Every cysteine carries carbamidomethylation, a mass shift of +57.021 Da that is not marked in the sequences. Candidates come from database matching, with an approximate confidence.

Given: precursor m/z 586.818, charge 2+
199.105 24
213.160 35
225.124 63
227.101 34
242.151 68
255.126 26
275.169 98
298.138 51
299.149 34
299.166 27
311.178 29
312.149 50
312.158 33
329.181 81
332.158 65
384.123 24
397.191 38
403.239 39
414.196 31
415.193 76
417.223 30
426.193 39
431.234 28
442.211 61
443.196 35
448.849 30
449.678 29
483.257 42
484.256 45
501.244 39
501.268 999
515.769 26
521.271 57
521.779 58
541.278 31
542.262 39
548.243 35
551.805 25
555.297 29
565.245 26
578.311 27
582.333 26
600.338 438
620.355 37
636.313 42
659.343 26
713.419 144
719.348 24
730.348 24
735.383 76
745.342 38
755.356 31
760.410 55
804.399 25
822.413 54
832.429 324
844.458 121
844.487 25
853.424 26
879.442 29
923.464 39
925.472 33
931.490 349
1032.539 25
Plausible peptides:
1) LQSMIVPEAGK | 99%
Mods: none; Monoisotopic mass: 1171.6271 Da; Matched intensity: 61%; Backbone bonds with an ion: 6 of 10; Source protein: tRNA threonylcarbamoyladenosine dehydratase (tcd1, O13861); Residues the ladder does not order: L1-Q2, P7-E8, A9-K11
Peaks accounted for:
199.105: PE-28 internal
213.160: IV internal
225.124: b2-17
227.101: PE internal
242.151: b2
275.169: y3
298.138: PEA internal
312.158: b3-17
329.181: b3
431.234: SMIV internal
442.211: b4-18
443.196: b4-17
483.257: y5-18
501.268: y5
521.271: y10-18^2
555.297: b5-18
578.311: parent-17^2
582.333: y6-18
600.338: y6
713.419: y7
844.458: y8
931.490: y9

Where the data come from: The sample is from Schizosaccharomyces pombe 927. Anti-cMyc immunoprecipitation from mitochondria (Mg2+), short SDS-PAGE migration, Coomassie staining, in-gel trypsin digestion; nanoElute C18 Aurora column 100 min gradient, timsTOF Pro PASEF DDA, m/z 100-1700. Experimental condition: material: mitochondria; extract: anti-cMyc immunoprecipitate. The sample was digested using trypsin. Data were collected on timsTOF Pro.